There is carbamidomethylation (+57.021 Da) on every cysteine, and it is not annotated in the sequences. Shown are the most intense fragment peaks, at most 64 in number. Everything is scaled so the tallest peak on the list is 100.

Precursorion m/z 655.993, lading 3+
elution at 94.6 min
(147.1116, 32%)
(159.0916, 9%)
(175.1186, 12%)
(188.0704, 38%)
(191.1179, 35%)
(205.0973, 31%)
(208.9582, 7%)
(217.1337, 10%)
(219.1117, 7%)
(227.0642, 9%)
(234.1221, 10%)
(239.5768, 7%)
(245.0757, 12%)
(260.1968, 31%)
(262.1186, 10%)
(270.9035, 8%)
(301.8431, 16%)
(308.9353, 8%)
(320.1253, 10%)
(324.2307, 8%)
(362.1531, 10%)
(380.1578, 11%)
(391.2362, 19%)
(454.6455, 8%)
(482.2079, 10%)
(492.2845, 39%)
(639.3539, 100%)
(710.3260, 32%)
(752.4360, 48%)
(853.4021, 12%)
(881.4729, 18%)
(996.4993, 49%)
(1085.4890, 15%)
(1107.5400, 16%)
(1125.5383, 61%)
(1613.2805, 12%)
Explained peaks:
  639.35 y5
  1125.54 y9
  996.50 y8
  752.44 y6
  492.28 y4
  191.12 a2
  710.33 b8-H2O
  147.11 y1
  260.20 y2
  391.24 y3
  881.47 y7
  1107.54 y9-H2O
  1085.49 b11
  245.08 internal ED
  262.12 internal FN
  234.12 internal FN-CO
  227.06 internal ED-H2O
  219.11 b2
Ranked matches:
1. AFNGPGPSIEDELFTMIK: 0.99
PTMs: none; Formula: C89H136N20O28S; Monoisotopic mass: 1964.9554 Da; Explained intensity: 71%; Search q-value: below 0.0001; From protein: COP9 signalosome complex subunit 1 (SMACR_02267, A0A8S8ZEI0); Measured neutral mass: 1964.957 Da; Order taken from the database: A1-F2, N3-I9

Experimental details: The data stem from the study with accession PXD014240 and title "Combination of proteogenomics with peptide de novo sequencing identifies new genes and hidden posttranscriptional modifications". Species of origin: Sordaria macrospora. Sample details: strain: R19027 (wild type); genotype: wild type; genome: PRJNA391581; material: mycelium; time: 7 days; medium: BMM liquid medium; method: trypsin digestion, pH 8. The protein sample was treated with trypsin for digestion.